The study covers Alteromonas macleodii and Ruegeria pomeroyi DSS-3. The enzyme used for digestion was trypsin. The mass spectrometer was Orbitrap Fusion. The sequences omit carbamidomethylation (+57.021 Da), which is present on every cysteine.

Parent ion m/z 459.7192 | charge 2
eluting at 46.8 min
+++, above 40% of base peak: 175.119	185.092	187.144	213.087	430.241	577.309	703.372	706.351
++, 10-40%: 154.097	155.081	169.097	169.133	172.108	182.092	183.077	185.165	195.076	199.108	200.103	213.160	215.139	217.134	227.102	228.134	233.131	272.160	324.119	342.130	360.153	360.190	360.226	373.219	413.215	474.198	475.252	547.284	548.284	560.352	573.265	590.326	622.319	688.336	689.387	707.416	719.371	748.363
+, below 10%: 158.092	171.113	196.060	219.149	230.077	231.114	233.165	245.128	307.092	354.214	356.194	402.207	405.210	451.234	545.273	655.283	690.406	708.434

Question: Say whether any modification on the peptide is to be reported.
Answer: No reportable modification.

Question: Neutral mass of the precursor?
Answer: Neutral mass: 917.424 Da; formula: (m/z − 1.00728) × 2.

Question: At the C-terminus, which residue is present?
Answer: Arginine, i.e. R.

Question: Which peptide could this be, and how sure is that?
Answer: DPEFGPTR (prob. 0.99)

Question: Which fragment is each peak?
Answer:
* 158.09 = y(1)-NH3
* 175.12 = y(1)
* 185.09 = a(2)
* 195.08 = b(2)-H2O
* 213.09 = b(2)
* 324.12 = b(3)-H2O
* 342.13 = b(3)
* 356.19 = y(3)-NH3
* 373.22 = y(3)
* 402.21 = y(7)++
* 413.22 = y(4)-NH3
* 430.24 = y(4)
* 577.31 = y(5)
* 688.34 = y(6)-H2O
* 706.35 = y(6)
Likely co-fragmented peptide: QAPFDNVK, charge 2, m/z 459.74; its peaks: b(2) 200.10, y(3) 360.23, y(4) 475.25, y(5) 622.32, y(6) 719.37